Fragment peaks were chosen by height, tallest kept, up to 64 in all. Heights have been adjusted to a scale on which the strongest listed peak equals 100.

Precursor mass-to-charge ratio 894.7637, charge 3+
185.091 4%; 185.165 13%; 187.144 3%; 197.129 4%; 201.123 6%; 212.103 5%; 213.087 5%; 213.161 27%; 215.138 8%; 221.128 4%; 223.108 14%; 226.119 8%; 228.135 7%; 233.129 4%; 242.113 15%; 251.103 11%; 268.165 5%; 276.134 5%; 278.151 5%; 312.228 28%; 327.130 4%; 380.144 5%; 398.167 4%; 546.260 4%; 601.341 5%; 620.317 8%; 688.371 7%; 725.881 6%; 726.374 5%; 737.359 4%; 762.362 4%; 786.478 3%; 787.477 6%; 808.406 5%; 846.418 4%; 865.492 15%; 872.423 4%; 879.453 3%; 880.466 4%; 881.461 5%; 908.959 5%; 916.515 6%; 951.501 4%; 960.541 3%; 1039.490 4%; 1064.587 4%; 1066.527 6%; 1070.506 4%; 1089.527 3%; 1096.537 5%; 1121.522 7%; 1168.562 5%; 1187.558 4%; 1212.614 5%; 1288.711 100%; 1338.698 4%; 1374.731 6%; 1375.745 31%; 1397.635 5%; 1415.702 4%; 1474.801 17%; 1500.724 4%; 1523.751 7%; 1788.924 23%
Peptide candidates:
1. STAISMYYELTENDLAFIK(cam)QC(cam)K | 35%
2. anything else | 65%
Fragment ions:
mz,ion
242.113,b3-H2O
620.317,y4
880.466,y6
951.501,y7
1064.587,y8
1523.751,y12

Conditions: The material is from Danio rerio. The study asks how Notch signaling affects bone regeneration after mandibular injury in zebrafish, using pharmacological Notch inhibition and conditional transgenic Notch stimulation. Proteomics of the regenerating mandible tissue was used to examine how Notch shapes the metabolic landscape of the callus. Recorded for this sample: material: regenerating mandible tissue. Peptides were produced with trypsin as the protease. Acquired on Q Exactive HF. Where isotope peaks gave a fragment's charge, it was converted to its singly charged m/z.